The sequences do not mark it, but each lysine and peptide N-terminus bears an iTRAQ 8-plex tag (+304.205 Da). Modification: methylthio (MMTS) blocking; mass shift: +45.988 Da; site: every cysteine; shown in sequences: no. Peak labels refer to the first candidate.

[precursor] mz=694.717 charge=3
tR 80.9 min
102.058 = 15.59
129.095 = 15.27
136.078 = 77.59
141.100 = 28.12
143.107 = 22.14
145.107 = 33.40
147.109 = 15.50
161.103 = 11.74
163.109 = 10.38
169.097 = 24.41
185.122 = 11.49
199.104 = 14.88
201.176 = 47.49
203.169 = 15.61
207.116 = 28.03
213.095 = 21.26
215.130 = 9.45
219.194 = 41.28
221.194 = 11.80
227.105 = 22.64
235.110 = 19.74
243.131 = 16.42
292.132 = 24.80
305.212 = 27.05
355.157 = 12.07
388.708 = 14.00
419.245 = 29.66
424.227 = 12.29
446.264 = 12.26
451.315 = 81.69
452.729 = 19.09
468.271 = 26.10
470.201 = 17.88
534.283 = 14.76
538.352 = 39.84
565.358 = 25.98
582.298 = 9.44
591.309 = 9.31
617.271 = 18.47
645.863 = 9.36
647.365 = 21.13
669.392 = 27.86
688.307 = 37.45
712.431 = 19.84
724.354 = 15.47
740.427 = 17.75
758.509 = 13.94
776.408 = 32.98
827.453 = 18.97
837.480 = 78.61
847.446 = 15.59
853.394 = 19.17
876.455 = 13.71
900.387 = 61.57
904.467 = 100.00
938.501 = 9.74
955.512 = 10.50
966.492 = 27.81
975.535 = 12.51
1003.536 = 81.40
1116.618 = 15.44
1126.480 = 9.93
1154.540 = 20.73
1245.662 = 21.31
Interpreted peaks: 904.467 b6+, 451.315 y1+, 1003.536 b7+, 837.480 y5+, 538.352 y2+, 776.408 b4+, 419.245 y5++, 669.392 y3+, 305.212 intact tag, 1245.662 b9+, 647.365 b3+, 740.427 y4+, 847.446 b5+, 1116.618 b8+, 534.283 b2+, 975.535 a7+
Leading candidate: DNLEAGVIEPAMSK
Estimated confidence: 99%
Share of listed intensity explained: 38%
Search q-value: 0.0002
Stretches of unproven order: D1-N2

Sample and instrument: Species in the dataset: Lupinus albus and Lupinus mutabilis. Axes ground in liquid nitrogen, Tris buffer extraction, TCA/acetone precipitation, FASP digestion, iTRAQ 8plex labelling, pooled, high-pH reversed-phase fractionation (25 fractions), LC-MS/MS on Q Exactive. Conditions of this sample: material: embryonic axes; time: 96 h in vitro culture; medium: Heller medium. Protease for the digest: trypsin. MS instrument: Q Exactive.